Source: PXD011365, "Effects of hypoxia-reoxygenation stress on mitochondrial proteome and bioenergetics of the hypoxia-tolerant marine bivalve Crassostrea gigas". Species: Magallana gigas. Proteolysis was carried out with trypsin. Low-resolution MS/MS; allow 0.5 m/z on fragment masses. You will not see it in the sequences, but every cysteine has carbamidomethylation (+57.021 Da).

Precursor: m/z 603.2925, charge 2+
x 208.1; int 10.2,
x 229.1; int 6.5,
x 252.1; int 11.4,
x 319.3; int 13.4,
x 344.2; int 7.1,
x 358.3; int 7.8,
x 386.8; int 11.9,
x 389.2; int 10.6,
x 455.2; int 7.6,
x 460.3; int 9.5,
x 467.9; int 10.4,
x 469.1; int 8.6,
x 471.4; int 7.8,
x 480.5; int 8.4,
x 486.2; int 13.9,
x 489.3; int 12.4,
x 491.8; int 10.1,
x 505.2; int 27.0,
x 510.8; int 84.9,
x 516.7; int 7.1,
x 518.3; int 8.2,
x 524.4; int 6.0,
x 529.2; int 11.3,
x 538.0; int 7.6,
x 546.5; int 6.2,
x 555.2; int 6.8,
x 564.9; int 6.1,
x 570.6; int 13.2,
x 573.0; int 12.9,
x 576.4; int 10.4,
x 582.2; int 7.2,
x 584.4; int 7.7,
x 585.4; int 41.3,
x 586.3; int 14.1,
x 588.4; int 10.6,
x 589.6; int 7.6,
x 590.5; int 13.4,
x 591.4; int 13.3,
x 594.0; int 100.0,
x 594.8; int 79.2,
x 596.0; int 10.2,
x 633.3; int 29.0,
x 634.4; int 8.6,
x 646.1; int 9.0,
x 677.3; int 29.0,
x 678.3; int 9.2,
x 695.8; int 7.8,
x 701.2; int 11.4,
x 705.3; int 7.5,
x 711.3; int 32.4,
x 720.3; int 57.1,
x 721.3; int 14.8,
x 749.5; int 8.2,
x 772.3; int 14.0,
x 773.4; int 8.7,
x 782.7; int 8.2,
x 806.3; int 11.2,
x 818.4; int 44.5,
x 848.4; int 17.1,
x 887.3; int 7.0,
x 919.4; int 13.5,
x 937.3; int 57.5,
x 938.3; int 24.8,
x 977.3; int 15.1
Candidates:
* LDEQSGAWTAK (confident, 99%)
Modified residues: none; Molecular formula: C52H80N14O19; Theoretical neutral mass: 1204.5724 Da; Precursor mass error: -1.6 ppm; Bond coverage: 6 of 10; Order taken from the database: L1-D2, G6-A7, T9-K11
Ion assignments: 229.1 (b2); 319.3 (y3); 358.3 (b3); 486.2 (b4); 489.3 (y9++); 505.2 (y4); 555.2 (b5-H2O); 594.0 (precursor-H2O++); 633.3 (y6); 634.4 (y6 isotope); 701.2 (b7); 720.3 (y7); 721.3 (y7 isotope); 848.4 (y8); 887.3 (b8); 977.3 (y9)